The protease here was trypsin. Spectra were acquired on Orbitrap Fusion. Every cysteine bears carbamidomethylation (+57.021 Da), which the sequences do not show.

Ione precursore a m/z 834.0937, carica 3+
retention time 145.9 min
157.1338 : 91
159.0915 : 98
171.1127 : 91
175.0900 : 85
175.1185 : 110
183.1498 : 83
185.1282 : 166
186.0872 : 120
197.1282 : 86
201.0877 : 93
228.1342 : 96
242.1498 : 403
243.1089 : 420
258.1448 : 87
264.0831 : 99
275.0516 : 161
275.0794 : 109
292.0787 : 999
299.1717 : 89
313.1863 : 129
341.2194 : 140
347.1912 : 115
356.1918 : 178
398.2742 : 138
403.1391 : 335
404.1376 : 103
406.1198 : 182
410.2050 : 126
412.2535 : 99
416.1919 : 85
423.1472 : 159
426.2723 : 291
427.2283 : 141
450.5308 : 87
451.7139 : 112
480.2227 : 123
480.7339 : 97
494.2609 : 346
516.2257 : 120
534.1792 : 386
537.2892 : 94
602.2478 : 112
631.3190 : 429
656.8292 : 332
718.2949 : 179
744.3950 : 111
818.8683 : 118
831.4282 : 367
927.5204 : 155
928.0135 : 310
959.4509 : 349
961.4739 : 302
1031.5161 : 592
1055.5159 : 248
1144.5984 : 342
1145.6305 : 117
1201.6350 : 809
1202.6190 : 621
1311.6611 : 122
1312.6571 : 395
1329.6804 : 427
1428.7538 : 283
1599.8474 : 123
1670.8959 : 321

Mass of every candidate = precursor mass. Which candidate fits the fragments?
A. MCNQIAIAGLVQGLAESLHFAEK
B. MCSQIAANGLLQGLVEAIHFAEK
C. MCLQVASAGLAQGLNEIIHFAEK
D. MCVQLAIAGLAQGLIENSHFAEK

A
Matched b and y ion counts: 17 for A, 5 for B, 6 for C and 4 for D.

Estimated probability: 99%
Assigned peaks: [(157.1338, "internal IA-CO"), (171.1127, "internal GL"), (185.1282, "internal IA"), (186.0872, "internal QG"), (201.0877, "internal AE"), (228.1342, "internal VQ"), (242.1498, "internal QI"), (243.1089, "internal NQ"), (258.1448, "y2-H2O"), (264.0831, "a2"), (275.0794, "internal CN"), (292.0787, "b2"), (299.1717, "internal QGL"), (313.1863, "internal QIA"), (341.2194, "internal LVQ"), (347.1912, "y3"), (356.1918, "internal NQI"), (403.1391, "internal CNQ"), (406.1198, "b3"), (426.2723, "internal QIAI"), (427.2283, "internal NQIA"), (480.7339, "y8 2+"), (494.2609, "y4"), (516.2257, "internal CNQI"), (534.1792, "b4"), (631.3190, "y5"), (656.8292, "y12-NH3 2+"), (718.2949, "b6"), (744.3950, "y6"), (831.4282, "y7"), (927.5204, "y18 2+"), (959.4509, "b9"), (1031.5161, "y9"), (1055.5159, "b10-NH3"), (1144.5984, "y10"), (1201.6350, "y11"), (1311.6611, "y12-H2O"), (1312.6571, "y12-NH3"), (1329.6804, "y12"), (1428.7538, "y13")]